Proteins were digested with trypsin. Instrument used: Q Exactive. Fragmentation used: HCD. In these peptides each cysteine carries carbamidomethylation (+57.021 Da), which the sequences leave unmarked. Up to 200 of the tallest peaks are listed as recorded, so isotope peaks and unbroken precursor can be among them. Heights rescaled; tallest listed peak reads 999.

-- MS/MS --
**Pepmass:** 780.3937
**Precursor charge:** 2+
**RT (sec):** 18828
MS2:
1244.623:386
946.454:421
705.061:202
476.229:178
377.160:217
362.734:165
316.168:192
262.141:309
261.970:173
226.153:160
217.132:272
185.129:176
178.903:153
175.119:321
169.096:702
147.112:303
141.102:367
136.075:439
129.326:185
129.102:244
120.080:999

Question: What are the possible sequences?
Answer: APFGQLPMLEVDDK 0.99

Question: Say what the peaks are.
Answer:
147.112  y1 +K
262.141  y2 +D
377.160  y3 +D
476.229  y4 +V
946.454  y8
1244.623  y11 +GQL
169.096  b2 +AP
316.168  b3 +F
129.102  y1-H2O
141.102  a2
120.080  immonium F